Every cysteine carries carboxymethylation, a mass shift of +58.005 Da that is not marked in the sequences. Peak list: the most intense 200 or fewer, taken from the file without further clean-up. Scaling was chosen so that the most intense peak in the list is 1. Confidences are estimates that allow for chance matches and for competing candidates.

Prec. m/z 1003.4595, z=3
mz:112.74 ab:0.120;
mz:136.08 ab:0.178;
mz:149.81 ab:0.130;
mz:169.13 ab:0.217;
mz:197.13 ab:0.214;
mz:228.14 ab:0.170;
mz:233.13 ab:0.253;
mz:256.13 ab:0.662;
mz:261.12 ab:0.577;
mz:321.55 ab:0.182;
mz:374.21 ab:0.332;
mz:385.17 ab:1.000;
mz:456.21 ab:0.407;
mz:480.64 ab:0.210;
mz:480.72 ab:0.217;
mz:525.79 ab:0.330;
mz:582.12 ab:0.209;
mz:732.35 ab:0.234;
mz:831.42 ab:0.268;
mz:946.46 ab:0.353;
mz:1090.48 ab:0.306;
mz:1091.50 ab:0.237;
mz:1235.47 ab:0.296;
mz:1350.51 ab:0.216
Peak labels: 136.08 imm Y, 228.14 a2, 233.13 PY-CO internal, 256.13 b2, 261.12 PY internal, 374.21 PYI internal, 385.17 b3, 456.21 b4, 732.35 y6, 831.42 y7, 946.46 y8, 1090.48 y20++
Call: [+27.9949]-NLEAPYIPDVSSPSDTSNFDVDDDVLR, 40%

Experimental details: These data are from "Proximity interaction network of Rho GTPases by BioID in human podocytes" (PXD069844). The material is from Homo sapiens. Sample details: material: immortalized podocytes, streptavidin pulldown; treatment: BioID bait Cdc42; genotype: wild type. The proteins underwent trypsin digestion. What were the spectra measured on? Orbitrap Fusion.